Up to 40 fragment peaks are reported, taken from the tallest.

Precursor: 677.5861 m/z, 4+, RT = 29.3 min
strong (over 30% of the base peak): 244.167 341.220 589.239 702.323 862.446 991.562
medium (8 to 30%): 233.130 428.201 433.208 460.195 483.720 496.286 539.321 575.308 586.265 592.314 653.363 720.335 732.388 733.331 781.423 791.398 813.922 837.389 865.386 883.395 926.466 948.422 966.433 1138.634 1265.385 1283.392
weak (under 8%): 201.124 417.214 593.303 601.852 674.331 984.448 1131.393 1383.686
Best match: EGPGHELYTPYSTHFPLQNPTPPK [99%]
Modified residues: none
Elemental formula: C125H179N31O37
Error: +2.8 ppm
Share of listed intensity explained: 77%
Bond coverage: 12 of 23
Species: Equus caballus
Observed mass: 2706.315 Da
Explained peaks:
244.17 → y2
341.22 → y3
539.32 → y5
653.36 → y6
781.42 → y7
991.56 → y9
496.29 → y9 2+
1138.63 → y10
732.39 → y13 2+
813.92 → y14 2+
862.45 → y15 2+
575.31 → y15 3+
720.34 → b7
883.40 → b8
984.45 → b9
460.20 → b5-H2O
589.24 → b6-H2O
702.32 → b7-H2O
865.39 → b8-H2O
966.43 → b9-H2O
483.72 → b9-H2O 2+
586.27 → int. PYSTH
733.33 → int. PYSTHF

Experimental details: Sample organism: Equus caballus. The sample: material: airway mucus from bronchoalveolar lavage fluid; extract: Alcian Blue precipitated mucus pellet, FASP tryptic digest. For digestion, trypsin was used. Fragmentation was carried out by HCD, with Q Exactive HF as the instrument.